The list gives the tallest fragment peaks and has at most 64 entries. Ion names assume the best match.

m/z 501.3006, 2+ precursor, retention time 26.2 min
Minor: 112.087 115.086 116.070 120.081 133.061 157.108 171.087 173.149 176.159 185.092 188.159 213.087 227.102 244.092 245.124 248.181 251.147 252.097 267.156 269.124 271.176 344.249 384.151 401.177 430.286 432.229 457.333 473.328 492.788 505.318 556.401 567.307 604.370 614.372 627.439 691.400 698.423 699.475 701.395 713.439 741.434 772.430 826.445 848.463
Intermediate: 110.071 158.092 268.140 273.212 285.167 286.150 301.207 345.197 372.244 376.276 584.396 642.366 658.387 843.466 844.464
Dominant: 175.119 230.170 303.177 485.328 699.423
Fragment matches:
ion	m/z
y1	175.119
y2	303.177
y6	701.395
b1	301.207
b2	372.244
b3	485.328
b4	584.396
b5	699.423
y1-H2O	157.108
y1-NH3	158.092
y2-H2O	285.167
y2-NH3	286.150
y3-NH3	401.177
a1	273.212
a2	344.249
a3	457.333
a4	556.401
prec-NH3++	492.788
int DQ	244.092
R-NH3 immonium	112.087
whole tag	230.170
First choice: [TMT6plex]-AALVDQR (99%)
Calculated monoisotopic mass: 1000.5868 Da; Precursor mass error: -0.2 ppm; Matched intensity: 67%; Backbone bonds with an ion: 6 of 6; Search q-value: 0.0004; Neutral mass: 1000.587 Da; Order taken from the database: none

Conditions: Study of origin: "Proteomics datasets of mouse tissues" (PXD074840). The sample was obtained from Mus musculus. Conditions of this sample: strain: C57BL/6N; sex: male and female mixed in TMT set. The digest was prepared with trypsin. Fragment spectra were generated by HCD and measured on Orbitrap Exploris 240.